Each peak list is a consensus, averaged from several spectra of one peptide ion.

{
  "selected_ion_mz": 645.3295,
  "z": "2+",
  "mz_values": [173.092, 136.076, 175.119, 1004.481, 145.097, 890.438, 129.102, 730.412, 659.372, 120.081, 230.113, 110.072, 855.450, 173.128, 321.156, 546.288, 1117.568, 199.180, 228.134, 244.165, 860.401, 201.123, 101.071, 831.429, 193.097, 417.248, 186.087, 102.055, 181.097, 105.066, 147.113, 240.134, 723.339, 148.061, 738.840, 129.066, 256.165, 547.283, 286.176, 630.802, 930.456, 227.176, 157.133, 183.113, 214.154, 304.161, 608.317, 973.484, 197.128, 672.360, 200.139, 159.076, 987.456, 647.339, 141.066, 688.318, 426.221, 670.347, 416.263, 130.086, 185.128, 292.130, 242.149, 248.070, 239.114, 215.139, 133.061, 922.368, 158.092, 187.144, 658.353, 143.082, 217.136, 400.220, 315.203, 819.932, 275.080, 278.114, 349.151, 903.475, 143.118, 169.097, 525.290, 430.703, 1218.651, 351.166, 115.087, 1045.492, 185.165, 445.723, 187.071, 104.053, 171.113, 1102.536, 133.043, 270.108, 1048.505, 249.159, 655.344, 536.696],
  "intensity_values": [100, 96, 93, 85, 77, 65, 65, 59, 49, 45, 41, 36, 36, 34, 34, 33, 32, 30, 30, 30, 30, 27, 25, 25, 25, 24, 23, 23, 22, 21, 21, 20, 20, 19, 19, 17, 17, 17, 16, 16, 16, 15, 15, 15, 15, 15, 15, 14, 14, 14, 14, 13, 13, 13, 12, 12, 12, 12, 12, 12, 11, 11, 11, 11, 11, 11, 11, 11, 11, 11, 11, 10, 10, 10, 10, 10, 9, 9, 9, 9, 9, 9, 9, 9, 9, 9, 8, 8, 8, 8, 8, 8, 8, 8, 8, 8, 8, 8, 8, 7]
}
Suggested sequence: TALNC(cam)ALELER (confidence 0.99)
Modified residues: carbamidomethylation on C5
Elemental formula: C53H92N16O19S
Calculated monoisotopic mass: 1288.6445 Da
Intensity explained: 34%
Protein: Carbamoyl phosphate synthase large chain (carB, P00968)
Location: 94-104
Protein's organism: Escherichia coli
Order not shown by the fragments: T1-A2
Peak labels: y1 +R = 175.12, y2 +E = 304.16, y3 +L = 417.25, y4 +E = 546.29, y5 +L = 659.37, y6 +A = 730.41, y7 +C(cam) = 890.44, y7^2 = 445.72, y8 +N = 1004.48, y9 +L = 1117.57, b2 +TA = 173.09, b3 +L = 286.18, b4 +N = 400.22, y1-NH3 = 158.09, y8-NH3 = 987.46, a2 = 145.10, imm(E) = 102.06, imm(C(cam)) = 133.04, y4 iso1 = 547.28

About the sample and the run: The sample derives from Escherichia coli. Ion dissociation was performed by HCD.